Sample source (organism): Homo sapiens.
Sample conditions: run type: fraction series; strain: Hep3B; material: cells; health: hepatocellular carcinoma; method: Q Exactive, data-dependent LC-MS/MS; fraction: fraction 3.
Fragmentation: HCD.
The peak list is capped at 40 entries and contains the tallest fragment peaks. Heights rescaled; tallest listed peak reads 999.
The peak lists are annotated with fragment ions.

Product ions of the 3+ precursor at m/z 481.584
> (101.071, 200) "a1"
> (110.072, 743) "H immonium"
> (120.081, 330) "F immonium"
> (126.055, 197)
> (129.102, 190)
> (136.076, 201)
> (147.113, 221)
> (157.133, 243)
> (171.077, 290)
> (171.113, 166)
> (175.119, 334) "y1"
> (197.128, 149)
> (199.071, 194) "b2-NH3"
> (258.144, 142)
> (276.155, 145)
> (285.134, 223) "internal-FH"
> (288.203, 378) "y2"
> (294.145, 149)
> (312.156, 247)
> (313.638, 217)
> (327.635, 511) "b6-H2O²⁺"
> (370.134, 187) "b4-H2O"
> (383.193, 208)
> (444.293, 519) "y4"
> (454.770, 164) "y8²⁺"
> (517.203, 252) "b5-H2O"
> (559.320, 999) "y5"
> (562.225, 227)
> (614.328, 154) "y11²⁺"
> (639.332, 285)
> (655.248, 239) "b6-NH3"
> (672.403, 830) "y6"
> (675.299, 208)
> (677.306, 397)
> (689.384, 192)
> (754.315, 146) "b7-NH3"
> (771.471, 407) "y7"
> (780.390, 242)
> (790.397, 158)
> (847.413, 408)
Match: QSGDFHVIN(deam)GVLR, probability 99%
Calculated monoisotopic mass: 1441.7314 Da
Cleavages seen: 8 of 12
Taxon: Homo sapiens
Neutral mass: 1441.730 Da
Residues whose order the peaks leave open: Q1-S2, G3-F5, G10-V11